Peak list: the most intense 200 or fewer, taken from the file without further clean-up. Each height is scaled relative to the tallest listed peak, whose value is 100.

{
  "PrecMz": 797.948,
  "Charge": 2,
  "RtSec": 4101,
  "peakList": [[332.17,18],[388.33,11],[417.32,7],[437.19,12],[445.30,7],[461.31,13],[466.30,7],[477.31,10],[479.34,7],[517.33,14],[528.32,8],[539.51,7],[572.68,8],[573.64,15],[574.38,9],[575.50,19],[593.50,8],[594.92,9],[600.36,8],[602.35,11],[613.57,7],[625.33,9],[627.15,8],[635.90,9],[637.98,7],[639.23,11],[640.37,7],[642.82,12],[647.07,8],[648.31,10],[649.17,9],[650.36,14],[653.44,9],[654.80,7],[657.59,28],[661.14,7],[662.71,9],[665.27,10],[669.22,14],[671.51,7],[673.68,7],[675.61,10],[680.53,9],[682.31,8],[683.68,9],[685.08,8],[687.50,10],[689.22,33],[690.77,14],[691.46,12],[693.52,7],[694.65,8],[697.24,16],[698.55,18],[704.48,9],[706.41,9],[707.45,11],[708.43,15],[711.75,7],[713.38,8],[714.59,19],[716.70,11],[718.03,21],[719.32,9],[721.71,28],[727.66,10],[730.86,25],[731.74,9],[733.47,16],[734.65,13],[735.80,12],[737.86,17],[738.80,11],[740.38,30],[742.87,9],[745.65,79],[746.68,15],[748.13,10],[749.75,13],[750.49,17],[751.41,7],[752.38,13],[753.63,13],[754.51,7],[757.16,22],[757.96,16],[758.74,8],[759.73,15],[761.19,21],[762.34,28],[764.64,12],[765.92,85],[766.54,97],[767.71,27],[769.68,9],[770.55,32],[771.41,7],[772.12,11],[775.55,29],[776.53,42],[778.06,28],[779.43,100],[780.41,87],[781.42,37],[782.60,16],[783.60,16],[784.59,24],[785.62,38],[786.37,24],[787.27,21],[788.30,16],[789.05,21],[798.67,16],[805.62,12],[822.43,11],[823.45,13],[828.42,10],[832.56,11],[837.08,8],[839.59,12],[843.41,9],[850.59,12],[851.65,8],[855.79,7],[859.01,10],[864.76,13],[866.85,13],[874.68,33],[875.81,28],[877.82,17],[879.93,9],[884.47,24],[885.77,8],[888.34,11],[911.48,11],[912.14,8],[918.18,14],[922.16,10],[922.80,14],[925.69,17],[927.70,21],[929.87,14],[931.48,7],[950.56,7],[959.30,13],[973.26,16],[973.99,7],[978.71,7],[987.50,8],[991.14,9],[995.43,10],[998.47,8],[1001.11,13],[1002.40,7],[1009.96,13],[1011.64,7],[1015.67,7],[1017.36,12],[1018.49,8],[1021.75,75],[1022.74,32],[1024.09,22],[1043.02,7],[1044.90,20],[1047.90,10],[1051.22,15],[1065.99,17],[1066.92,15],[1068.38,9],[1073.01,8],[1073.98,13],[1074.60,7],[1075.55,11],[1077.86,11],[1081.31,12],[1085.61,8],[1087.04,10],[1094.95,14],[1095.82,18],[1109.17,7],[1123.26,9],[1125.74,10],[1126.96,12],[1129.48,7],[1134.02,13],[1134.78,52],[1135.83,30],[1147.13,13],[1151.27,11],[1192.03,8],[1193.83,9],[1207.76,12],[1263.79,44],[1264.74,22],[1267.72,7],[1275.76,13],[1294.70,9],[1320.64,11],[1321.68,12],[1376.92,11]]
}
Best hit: M[+15.9949]ALELFEPFIIKK [90%]
Mods: oxidation on M1; Chemical formula: C77H123N15O19S; Share of listed intensity explained: 17%; Cleavages seen: 7 of 12; Measured neutral mass: 1593.881 Da; Residues whose order the peaks leave open: M1-A2, P8-I10, I11-K13
Fragment assignments:
y3+: 388.33
y6+: 745.65
y7+: 874.68
y8+: 1021.75
y9+: 1134.78
y10+: 1263.79
y11+: 1376.92
y11++: 689.22
b4+: 461.31
b5+: 574.38
b7+: 850.59
b10+: 1207.76
b7-H2O+: 832.56
a6+: 693.52
precursor-H2O++: 789.05
y6+ isotope: 746.68
b7+ isotope: 851.65
y8+ isotope: 1022.74
y9+ isotope: 1135.83
y10+ isotope: 1264.74

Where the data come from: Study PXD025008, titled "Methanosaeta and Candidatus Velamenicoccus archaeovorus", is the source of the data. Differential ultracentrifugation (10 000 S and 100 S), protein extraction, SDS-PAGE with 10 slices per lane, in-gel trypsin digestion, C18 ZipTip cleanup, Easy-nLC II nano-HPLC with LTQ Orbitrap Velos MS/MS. The peptides come from proteins digested with trypsin. The fragmentation method was CID, and the measurements were made on LTQ Orbitrap Velos. Fragments were measured at unit resolution, so match them within 0.5 m/z.